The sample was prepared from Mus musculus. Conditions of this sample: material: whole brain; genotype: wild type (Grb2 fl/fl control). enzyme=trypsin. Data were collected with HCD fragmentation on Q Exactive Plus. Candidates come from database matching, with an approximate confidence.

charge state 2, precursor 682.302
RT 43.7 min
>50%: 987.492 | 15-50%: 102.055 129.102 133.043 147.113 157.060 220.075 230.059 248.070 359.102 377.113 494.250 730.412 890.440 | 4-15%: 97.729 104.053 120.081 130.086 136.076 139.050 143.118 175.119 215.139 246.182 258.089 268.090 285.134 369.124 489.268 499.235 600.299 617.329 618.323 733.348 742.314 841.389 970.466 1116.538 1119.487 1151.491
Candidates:
#1 C(+57.02)SEPC(+57.02)LQNEVK: 0.99
Modified residues: carbamidomethylation on C1 and carbamidomethylation on C5 | Molecular formula: C54H90N16O21S2 | Share of listed intensity explained: 75% | Bonds covered: 8 of 10 | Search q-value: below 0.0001 | Protein: Metabotropic glutamate receptor 2 (Grm2, Q14BI2) | Location: 500-510 | Precursor neutral mass: 1362.589 Da
Matched peaks:
987.492,y8
359.102,b3-H2O
377.113,b3
230.059,b2-H2O
129.102,y1-H2O
248.070,b2
494.250,y8(2+)
147.113,y1
220.075,a2
133.043,a1
730.412,y6
102.055,imm(E)
890.440,y7
489.268,y4
130.086,y1-NH3
499.235,internal-PC(+57.02)LQ
258.089,internal-PC(+57.02)
617.329,y5
1116.538,y9
742.314,internal-PC(+57.02)LQNE
970.466,y8-NH3
246.182,y2
600.299,y5-NH3